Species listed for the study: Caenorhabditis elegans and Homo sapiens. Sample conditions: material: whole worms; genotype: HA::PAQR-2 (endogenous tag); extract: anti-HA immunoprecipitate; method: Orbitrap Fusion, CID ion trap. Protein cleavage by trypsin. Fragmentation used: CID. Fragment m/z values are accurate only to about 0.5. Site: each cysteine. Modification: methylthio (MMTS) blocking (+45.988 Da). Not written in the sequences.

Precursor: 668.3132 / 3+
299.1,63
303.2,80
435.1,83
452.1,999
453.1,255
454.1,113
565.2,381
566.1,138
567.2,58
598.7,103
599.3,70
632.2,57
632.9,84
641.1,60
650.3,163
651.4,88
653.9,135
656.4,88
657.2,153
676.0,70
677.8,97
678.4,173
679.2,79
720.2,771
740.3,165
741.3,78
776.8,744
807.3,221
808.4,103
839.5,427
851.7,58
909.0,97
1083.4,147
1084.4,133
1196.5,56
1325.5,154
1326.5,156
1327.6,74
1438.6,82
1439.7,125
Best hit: YYGGAEVVDEIELLCQR
How sure: almost certain
Formula: C87H135N21O29S2
Error: +0.1 ppm
Taxon: Homo sapiens
Labelled peaks: y3 = 452.1, b13^2 = 720.2, b14^2 = 776.8, y4 = 565.2, y3 13C = 453.1, y6 = 807.3, y5 = 678.4, b7 = 740.3, b12 13C = 1326.5, b12 = 1325.5, b10 = 1083.4, y4 13C = 566.1, b11^2 = 598.7, y6 13C = 808.4, y3-NH3 = 435.1, b13 = 1438.6, y2 = 303.2, y5 13C = 679.2, b7 13C = 741.3, a2 = 299.1, b6 = 641.1, y10^2 = 632.2, b11 = 1196.5